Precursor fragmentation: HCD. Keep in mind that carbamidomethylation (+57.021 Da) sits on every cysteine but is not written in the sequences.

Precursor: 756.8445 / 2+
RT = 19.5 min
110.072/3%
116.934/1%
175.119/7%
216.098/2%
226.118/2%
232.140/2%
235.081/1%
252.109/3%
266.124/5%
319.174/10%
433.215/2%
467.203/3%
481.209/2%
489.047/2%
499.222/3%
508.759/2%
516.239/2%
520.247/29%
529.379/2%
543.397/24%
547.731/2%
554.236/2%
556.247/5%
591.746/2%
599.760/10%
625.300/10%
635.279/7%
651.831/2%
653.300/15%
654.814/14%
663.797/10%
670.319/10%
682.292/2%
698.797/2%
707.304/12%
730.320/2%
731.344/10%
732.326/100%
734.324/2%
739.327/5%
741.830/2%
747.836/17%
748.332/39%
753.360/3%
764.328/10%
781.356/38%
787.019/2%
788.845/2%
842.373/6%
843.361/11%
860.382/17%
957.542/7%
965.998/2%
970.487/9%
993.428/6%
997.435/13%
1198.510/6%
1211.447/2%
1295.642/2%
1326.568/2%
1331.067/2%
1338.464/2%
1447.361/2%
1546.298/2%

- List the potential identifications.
  VSGASNHQPN(deam)SNSGR (0.99)

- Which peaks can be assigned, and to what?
  immonium H 110.072
y1 175.119
int SGA 216.098
b3-H2O 226.118
y2 232.140
int NH 252.109
int HQ 266.124
y3 319.174
y4 433.215
y9^2 499.222
b6 516.239
y5 520.247
y10-NH3^2 547.731
y10^2 556.247
y11^2 599.760
a7 625.300
y6 635.279
b7 653.300
y13^2 663.797
y14-NH3^2 698.797
y14^2 707.304
y7 732.326
p-H2O^2 747.836
p-NH3^2 748.332
a8 753.360
b8-NH3 764.328
b8 781.356
y8-H2O 842.373
y8-NH3 843.361
y8 860.382
b10 993.428
y9 997.435
y11 1198.510
y13 1326.568

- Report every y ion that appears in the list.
  y1, y2, y3, y4, y5, y6, y7, y8, y9, y10, y11, y13 and y14.

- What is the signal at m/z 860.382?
  The peak at m/z 860.382 comes from y8, that is, the last 8 residues (QPNSNSGR), charge 1+.

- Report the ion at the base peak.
  The ion y7 gives the peak at m/z 732.326; it corresponds to the last 7 residues (PNSNSGR), charge 1+.